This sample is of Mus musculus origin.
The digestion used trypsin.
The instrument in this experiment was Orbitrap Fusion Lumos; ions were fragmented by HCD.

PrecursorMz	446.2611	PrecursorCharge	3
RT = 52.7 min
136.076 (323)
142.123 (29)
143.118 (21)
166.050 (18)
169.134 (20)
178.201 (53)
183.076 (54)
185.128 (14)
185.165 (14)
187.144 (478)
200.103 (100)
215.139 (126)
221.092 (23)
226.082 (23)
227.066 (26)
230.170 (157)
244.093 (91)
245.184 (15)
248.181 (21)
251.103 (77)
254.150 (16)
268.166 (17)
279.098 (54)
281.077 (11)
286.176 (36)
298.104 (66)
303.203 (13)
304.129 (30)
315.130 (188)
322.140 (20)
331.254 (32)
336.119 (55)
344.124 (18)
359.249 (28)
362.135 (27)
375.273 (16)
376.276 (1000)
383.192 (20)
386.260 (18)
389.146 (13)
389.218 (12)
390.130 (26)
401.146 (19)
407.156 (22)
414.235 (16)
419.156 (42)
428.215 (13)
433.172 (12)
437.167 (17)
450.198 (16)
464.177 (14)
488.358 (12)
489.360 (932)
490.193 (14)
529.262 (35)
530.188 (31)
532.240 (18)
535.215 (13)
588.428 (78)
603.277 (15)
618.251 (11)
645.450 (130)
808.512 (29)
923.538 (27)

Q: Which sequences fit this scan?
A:
- TIAQDYGVLK(tmt) (confidence 99%)

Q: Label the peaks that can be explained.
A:
136.076  immonium Y
185.128  int IA
187.144  a2
200.103  int AQ
215.139  b2
221.092  int YG
230.170  tag ion
244.093  int QD
245.184  y2 2+
251.103  int DY-CO
268.166  b3-H2O
279.098  int DY
286.176  b3
315.130  int AQD
336.119  int DYG
359.249  y1-NH3
376.276  y1
407.156  int QDY
414.235  b4
428.215  int IAQD
464.177  int QDYG
489.360  y2
529.262  b5
588.428  y3
645.450  y4
808.512  y5
923.538  y6